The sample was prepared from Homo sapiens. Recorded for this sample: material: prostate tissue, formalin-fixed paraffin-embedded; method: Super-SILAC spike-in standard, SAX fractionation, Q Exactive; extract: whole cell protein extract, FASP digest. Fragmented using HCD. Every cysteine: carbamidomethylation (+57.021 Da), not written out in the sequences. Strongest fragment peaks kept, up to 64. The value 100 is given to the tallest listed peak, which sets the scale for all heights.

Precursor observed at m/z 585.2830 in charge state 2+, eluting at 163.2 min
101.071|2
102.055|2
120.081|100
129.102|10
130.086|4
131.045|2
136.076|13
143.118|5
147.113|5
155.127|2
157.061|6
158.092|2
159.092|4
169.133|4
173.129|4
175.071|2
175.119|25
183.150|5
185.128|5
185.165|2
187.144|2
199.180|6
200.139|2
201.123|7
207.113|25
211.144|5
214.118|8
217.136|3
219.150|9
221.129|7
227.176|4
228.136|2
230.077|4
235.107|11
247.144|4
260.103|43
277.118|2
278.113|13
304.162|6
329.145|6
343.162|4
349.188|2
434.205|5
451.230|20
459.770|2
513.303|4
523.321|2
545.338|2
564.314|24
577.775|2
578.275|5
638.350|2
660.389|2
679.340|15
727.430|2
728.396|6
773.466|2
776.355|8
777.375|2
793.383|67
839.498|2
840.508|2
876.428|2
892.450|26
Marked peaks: {"y1": 175.119, "y2": 304.162, "y3": 451.230, "y4": 564.314, "y5": 679.340, "y6": 793.383, "y7": 892.450, "b1": 131.045, "b2": 278.113, "y1-17": 158.092, "y3-17": 434.205, "y6-17": 776.355, "b2-18": 260.103, "a3": 349.188, "int. VN": 214.118, "int. FV-28": 219.150, "int. ND": 230.077, "int. FV": 247.144, "int. FE": 277.118, "int. VND": 329.145, "int. NDI": 343.162, "E immonium": 102.055, "F immonium": 120.081}
Likeliest peptide: (carb)-SFVNDIFER - 0.99
Elemental formula: C52H76N14O17; Monoisotopic mass: 1168.5513 Da; Mass error: +0.1 ppm; Intensity explained: 68%; Observed mass: 1168.551 Da; Stretches of unproven order: none